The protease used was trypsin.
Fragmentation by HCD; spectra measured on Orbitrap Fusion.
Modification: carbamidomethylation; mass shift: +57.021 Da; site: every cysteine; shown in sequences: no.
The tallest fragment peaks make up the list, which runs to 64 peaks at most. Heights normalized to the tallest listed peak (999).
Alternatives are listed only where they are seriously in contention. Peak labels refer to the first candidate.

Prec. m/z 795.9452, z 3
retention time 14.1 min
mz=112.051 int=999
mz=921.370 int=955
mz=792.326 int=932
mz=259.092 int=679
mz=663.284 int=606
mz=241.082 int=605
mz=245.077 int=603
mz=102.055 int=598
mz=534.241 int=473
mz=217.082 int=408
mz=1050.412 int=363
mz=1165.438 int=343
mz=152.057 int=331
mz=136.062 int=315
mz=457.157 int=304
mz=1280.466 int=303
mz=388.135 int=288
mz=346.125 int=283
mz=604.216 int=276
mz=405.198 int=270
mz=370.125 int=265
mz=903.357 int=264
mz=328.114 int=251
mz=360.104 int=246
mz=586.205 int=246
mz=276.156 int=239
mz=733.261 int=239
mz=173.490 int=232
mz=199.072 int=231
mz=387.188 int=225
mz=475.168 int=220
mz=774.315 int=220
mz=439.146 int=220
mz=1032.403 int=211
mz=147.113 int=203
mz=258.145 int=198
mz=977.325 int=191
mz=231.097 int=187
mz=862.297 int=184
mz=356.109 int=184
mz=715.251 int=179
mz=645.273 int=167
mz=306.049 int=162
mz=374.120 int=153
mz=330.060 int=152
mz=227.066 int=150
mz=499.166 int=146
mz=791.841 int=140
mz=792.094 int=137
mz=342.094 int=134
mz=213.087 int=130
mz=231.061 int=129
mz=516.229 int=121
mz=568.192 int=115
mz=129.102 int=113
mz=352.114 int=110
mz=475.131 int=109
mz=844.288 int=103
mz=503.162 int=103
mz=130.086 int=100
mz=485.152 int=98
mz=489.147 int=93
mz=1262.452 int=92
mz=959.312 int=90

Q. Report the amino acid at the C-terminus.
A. Lysine (K)

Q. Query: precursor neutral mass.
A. Using (m/z − 1.00728) × 3, the mass is 2384.814 Da.

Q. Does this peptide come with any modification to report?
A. Modifications to report: none.

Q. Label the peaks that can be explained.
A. y7 921.370 | y6 792.326 | b2 259.092 | y5 663.284 | b2-H2O 241.082 | internal ED 245.077 | a1 102.055 | y4 534.241 | internal ES 217.082 | y8 1050.412 | y9 1165.438 | b4-H2O 457.157 | y10 1280.466 | internal EEE 388.135 | b3 346.125 | b5 604.216 | y3 405.198 | internal EEE-H2O 370.125 | y7-H2O 903.357 | b3-H2O 328.114 | internal DED 360.104 | b5-H2O 586.205 | y2 276.156 | internal ES-H2O 199.072 | y3-H2O 387.188 | b4 475.168 | y6-H2O 774.315 | y8-H2O 1032.403 | y1 147.113 | y2-H2O 258.145 | b8 977.325 | a2 231.097 | b7 862.297 | internal EED-H2O 356.109 | y5-H2O 645.273 | internal EED 374.120 | internal ED-H2O 227.066 | internal DED-H2O 342.094 | internal DD 231.061 | y4-H2O 516.229 | y1-H2O 129.102 | internal DEDD 475.131 | b7-H2O 844.288 | internal EEED 503.162 | y1-NH3 130.086 | internal EDED 489.147 | y10-H2O 1262.452 | b8-H2O 959.312

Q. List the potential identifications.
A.
- EESEEEEDEDDEEEEEEEK, probability 0.99

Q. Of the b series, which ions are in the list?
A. b2, b3, b4, b5, b7 and b8.

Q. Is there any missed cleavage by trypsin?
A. There are none.

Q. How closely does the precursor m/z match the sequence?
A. The calculated m/z equals 795.9455; accordingly, the error equals -0.4 ppm.